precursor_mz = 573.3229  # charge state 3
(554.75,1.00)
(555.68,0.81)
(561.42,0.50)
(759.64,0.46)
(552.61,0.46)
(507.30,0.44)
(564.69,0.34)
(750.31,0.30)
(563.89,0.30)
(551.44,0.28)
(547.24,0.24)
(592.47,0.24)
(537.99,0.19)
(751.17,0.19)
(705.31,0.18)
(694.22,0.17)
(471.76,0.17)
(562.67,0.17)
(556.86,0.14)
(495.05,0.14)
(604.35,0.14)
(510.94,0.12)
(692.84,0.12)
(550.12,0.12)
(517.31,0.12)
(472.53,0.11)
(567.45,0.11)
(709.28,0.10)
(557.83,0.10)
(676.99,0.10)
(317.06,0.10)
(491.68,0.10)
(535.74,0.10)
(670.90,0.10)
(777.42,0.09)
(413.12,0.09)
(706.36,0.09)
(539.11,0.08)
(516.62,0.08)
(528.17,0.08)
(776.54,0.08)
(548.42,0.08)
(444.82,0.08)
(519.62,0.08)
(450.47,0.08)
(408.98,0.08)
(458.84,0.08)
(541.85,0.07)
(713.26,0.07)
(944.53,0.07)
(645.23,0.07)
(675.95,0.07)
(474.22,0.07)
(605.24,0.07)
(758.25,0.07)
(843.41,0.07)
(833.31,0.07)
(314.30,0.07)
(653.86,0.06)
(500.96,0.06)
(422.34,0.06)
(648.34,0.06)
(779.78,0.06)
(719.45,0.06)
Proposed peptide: TVLVAC[+57.0215]GAAVATSTVVAK
Chance of being right: 0.99
Alternative assignments: none
Formula: C74H132N20O24S
Monoisotopic mass: 1716.9444 Da
Precursor error: +1.4 ppm
Annotation:
mz,ion
314.30,b3
317.06,y3
413.12,b4 or b9-18(2+)
422.34,b9(2+)
471.76,b10(2+)
507.30,b11(2+)
517.31,y5
537.99,y12(2+)
567.45,precursor-18(3+)
592.47,b13-18(2+)
604.35,y6
605.24,y6+i
705.31,y7
706.36,y7+i
759.64,y16(2+)
776.54,y8
777.42,b17-18(2+)
843.41,b9

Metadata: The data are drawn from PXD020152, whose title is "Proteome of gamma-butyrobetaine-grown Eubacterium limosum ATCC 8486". Sample from Eubacterium limosum. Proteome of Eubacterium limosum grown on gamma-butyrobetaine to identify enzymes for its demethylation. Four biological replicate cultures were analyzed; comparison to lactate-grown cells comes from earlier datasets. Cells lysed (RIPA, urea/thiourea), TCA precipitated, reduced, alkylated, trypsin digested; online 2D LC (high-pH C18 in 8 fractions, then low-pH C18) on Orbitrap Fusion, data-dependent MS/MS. The sample: strain: ATCC 8486; genome: CP019962.1; material: cells; treatment: gamma-butyrobetaine as growth substrate; dose: 50 mM; medium: defined anaerobic low salt medium. The proteins were cleaved with trypsin. The data come from Orbitrap Fusion. Fragment m/z values are accurate only to about 0.5.